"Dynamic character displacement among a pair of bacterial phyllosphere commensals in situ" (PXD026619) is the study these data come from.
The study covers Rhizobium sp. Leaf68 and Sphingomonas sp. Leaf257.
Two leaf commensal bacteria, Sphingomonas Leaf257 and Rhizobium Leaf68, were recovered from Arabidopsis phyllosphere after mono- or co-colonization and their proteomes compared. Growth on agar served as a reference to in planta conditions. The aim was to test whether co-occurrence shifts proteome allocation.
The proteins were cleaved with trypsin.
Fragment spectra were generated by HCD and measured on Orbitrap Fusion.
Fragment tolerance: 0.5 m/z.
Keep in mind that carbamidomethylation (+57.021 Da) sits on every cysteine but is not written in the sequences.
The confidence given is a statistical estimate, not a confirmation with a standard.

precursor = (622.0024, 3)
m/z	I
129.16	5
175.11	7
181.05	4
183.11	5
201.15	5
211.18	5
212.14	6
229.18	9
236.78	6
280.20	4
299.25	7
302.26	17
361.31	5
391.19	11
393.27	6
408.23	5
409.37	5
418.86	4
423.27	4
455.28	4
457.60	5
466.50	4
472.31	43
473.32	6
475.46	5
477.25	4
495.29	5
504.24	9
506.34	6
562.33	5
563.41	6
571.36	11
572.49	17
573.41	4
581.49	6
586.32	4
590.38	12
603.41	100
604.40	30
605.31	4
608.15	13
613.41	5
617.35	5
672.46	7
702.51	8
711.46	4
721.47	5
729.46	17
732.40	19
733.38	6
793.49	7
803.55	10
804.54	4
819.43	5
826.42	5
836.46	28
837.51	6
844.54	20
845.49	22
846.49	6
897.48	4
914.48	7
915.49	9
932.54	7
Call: [+43.0058]-HVQSLLDLADGTVPSLR (0.85); or anything else (0.15)
Chemical formula: C80H134N24O27
Precursor error: +0.2 ppm
Bonds covered: 13 of 16
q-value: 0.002
From protein: TonB-dependent receptor (N4G62_03920, A0ABU5LMK3)
Position in protein: 84-100
Annotation: 472.31 [y4]; 836.46 [b7]; 845.49 [b16^2]; 844.54 [y8]; 729.46 [y7]; 572.49 [y11^2]; 590.38 [b5-H2O]; 391.19 [b3-NH3]; 571.36 [y5]; 915.49 [y9]; 175.11 [y1]; 672.46 [y6]; 932.54 [b8-NH3]; 837.51 [b7 13C]; 473.32 [y4 13C]; 826.42 [y8-H2O]; 475.46 [b8^2]; 495.29 [b4]; 819.43 [b7-NH3]; 721.47 [b6]; 408.23 [b3]; 455.28 [y4-NH3]; 897.48 [y9-H2O]; 280.20 [b2]; 477.25 [b4-H2O]; 711.46 [y7-H2O]; 181.05 [b1]